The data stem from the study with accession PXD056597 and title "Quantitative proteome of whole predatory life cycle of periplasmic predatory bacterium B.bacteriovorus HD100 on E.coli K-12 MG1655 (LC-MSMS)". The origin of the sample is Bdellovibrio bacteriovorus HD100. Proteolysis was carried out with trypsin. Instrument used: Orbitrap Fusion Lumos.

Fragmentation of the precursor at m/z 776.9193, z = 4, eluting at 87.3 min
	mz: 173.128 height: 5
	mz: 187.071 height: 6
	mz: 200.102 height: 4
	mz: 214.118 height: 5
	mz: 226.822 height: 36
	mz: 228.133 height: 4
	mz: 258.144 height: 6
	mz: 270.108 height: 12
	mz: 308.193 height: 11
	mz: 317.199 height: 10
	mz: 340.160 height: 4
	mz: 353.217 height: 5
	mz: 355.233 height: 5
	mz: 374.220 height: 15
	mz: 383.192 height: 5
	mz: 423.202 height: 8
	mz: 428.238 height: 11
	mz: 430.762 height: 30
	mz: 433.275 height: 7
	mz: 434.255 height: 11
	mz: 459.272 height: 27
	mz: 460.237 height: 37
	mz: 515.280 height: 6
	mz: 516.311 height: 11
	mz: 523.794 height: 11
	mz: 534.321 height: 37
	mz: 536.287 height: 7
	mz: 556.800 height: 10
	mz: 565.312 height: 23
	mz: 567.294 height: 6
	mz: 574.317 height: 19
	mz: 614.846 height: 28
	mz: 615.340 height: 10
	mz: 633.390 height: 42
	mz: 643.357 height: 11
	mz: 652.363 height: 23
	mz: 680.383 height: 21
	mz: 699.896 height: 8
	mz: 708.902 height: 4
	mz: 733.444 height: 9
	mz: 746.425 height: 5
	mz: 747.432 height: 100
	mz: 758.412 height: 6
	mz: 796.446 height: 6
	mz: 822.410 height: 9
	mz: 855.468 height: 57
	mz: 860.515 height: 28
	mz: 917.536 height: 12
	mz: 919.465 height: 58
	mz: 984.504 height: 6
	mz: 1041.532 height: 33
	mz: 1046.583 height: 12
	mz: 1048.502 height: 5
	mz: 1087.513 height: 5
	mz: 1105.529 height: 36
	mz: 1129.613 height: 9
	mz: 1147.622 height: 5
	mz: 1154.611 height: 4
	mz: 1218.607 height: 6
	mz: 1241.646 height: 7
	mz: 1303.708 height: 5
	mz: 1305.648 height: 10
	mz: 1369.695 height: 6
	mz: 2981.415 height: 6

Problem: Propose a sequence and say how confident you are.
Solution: [+304.2071]-GATVNLGETVGIIAAQSIGEPGTQLTM[+15.9949]R, almost certain

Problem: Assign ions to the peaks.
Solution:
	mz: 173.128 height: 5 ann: ?
	mz: 187.071 height: 6 ann: int GE
	mz: 200.102 height: 4 ann: int AQ
	mz: 214.118 height: 5 ann: int VN
	mz: 226.822 height: 36 ann: ?
	mz: 228.133 height: 4 ann: int NL
	mz: 258.144 height: 6 ann: int TVG
	mz: 270.108 height: 12 ann: ?
	mz: 308.193 height: 11 ann: ?
	mz: 317.199 height: 10 ann: ?
	mz: 340.160 height: 4 ann: ?
	mz: 353.217 height: 5 ann: ?
	mz: 355.233 height: 5 ann: int GIIA
	mz: 374.220 height: 15 ann: ?
	mz: 383.192 height: 5 ann: ?
	mz: 423.202 height: 8 ann: y3
	mz: 428.238 height: 11 ann: y8-CH4SO^2
	mz: 430.762 height: 30 ann: ?
	mz: 433.275 height: 7 ann: b2
	mz: 434.255 height: 11 ann: ?
	mz: 459.272 height: 27 ann: ?
	mz: 460.237 height: 37 ann: y8^2
	mz: 515.280 height: 6 ann: ?
	mz: 516.311 height: 11 ann: b3-H2O
	mz: 523.794 height: 11 ann: ?
	mz: 534.321 height: 37 ann: b3
	mz: 536.287 height: 7 ann: y4
	mz: 556.800 height: 10 ann: ?
	mz: 565.312 height: 23 ann: ?
	mz: 567.294 height: 6 ann: ?
	mz: 574.317 height: 19 ann: ?
	mz: 614.846 height: 28 ann: ?
	mz: 615.340 height: 10 ann: ?
	mz: 633.390 height: 42 ann: b4
	mz: 643.357 height: 11 ann: ?
	mz: 652.363 height: 23 ann: ?
	mz: 680.383 height: 21 ann: ?
	mz: 699.896 height: 8 ann: ?
	mz: 708.902 height: 4 ann: ?
	mz: 733.444 height: 9 ann: ?
	mz: 746.425 height: 5 ann: ?
	mz: 747.432 height: 100 ann: b5
	mz: 758.412 height: 6 ann: y7-CH4SO
	mz: 796.446 height: 6 ann: ?
	mz: 822.410 height: 9 ann: y7
	mz: 855.468 height: 57 ann: y8-CH4SO
	mz: 860.515 height: 28 ann: b6
	mz: 917.536 height: 12 ann: b7
	mz: 919.465 height: 58 ann: y8
	mz: 984.504 height: 6 ann: y9-CH4SO
	mz: 1041.532 height: 33 ann: y10-CH4SO
	mz: 1046.583 height: 12 ann: b8
	mz: 1048.502 height: 5 ann: y9
	mz: 1087.513 height: 5 ann: y10-H2O
	mz: 1105.529 height: 36 ann: y10
	mz: 1129.613 height: 9 ann: b9-H2O
	mz: 1147.622 height: 5 ann: b9
	mz: 1154.611 height: 4 ann: y11-CH4SO
	mz: 1218.607 height: 6 ann: y11
	mz: 1241.646 height: 7 ann: y12-CH4SO
	mz: 1303.708 height: 5 ann: b11
	mz: 1305.648 height: 10 ann: y12
	mz: 1369.695 height: 6 ann: ?
	mz: 2981.415 height: 6 ann: ?

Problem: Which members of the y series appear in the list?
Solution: y3, y4, y7, y8, y9, y10, y11 and y12.